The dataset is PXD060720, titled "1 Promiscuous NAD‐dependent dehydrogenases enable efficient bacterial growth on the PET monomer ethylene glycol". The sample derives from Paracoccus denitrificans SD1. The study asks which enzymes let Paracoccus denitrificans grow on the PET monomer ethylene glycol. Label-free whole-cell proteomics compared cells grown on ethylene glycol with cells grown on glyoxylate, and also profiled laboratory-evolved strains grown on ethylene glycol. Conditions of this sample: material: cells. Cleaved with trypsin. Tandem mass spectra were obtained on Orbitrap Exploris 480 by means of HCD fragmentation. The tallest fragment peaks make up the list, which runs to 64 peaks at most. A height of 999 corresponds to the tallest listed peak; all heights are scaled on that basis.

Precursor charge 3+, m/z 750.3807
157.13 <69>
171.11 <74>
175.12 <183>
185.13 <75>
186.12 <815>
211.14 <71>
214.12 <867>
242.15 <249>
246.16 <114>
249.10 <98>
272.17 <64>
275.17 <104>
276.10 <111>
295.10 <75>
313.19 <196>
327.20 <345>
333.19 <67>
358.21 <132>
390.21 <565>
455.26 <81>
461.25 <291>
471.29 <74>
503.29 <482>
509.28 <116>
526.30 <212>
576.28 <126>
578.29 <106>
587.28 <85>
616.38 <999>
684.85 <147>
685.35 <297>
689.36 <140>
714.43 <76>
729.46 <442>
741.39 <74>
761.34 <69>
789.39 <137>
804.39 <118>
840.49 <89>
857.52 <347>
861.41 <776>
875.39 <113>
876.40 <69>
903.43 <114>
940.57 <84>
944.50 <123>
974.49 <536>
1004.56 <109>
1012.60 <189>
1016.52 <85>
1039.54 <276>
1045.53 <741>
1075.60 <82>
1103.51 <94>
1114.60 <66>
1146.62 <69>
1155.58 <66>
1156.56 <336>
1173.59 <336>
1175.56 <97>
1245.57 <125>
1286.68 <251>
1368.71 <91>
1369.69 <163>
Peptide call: MKDLSANDVEAAM(ox)QIILGSAR
Confidence in the match: very strong, 99%
Next best: -
Modifications: oxidation on M13
Molecular formula: C93H161N27O33S2
Calculated monoisotopic mass: 2248.1192 Da
Error: +0.5 ppm
Intensity explained: 28%
Bond coverage: 12 of 20
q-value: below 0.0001
Species: Paracoccus denitrificans
Order not fixed by the main ion series: M1-D8, V9-E10
Peaks accounted for: y1 +R (175.12) | y2 +A (246.16) | y3 +S (333.19) | y4 +G (390.21) | y5 +L (503.29) | y6 +I (616.38) | y7 +I (729.46) | y8 +Q (857.52) | y9 +M(ox) (1004.56) | y10 +A (1075.60) | y11 +A (1146.62) | b8 (875.39) | b10 +VE (1103.51) | b12 +AA (1245.57) | y8-NH3 (840.49)
Probably mixed in: NVIQAIGDIDWGAK (2+, m/z 750.40): b2 (214.12) | y3 (275.17) | b3 (327.20) | b4 (455.26) | y4 (461.25) | b5 (526.30) | y5 (576.28) | y6 (689.36) | y7 (804.39) | y8 (861.41) | y9 (974.49) | b10 (1039.54) | y10 (1045.53) | y11 (1173.59) | y12 (1286.68)